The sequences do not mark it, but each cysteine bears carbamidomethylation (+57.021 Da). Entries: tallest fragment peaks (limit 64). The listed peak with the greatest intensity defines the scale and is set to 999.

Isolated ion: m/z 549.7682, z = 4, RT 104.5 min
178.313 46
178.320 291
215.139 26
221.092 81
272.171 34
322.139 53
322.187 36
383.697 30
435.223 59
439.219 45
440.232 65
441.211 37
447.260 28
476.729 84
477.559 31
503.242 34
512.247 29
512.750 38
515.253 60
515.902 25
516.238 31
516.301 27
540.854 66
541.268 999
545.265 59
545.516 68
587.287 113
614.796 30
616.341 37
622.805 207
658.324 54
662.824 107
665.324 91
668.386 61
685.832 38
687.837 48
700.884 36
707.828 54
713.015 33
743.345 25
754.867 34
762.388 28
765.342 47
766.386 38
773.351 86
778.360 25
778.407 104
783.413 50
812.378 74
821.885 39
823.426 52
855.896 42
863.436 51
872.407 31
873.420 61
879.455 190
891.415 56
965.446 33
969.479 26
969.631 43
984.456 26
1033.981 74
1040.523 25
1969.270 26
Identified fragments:
mz,ion
587.287,y10++
622.805,y11++ +A
658.324,y12++ +A
439.219,y12+++
477.559,y13+++ +D
773.351,y14++ +D
515.902,y14+++
873.420,z8
614.796,z11++ +AFH
707.828,z13++ +DA
765.342,z14++ +D
821.885,z15++ +L
872.407,z16++ +T
965.446,z17++ +W
766.386,b6
383.697,b6++
441.211,b7++ +D
476.729,b8++ +A
512.247,b9++ +A
668.386,c5
783.413,c6 +D
969.479,c8 +DA
1040.523,c9 +A
662.824,c11++ +FH
754.867,c13++ +SP
812.378,c14++ +D
855.896,c15++ +S
891.415,c16++ +A
984.456,c17++ +W
1033.981,c18++ +V
503.242,b9-H2O++
545.265,p-H2O++++
545.516,p-NH3++++
516.238,y14+++ iso1
Leading candidate: LHWTLDDAAFHSPDSAWVK
Probability: 0.99
PTMs: none
Molecular formula: C102H142N26O29
Precursor mass error: +0.0 ppm
Explained intensity: 40%
Bond coverage: 15 of 18
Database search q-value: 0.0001

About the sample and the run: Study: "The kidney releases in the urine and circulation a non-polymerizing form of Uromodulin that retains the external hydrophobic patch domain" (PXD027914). Sample conditions: organism: Homo sapiens; method: Orbitrap Fusion Lumos, trypsin digest, EThcD. Protein cleavage by trypsin. Which fragmentation method? EThcD.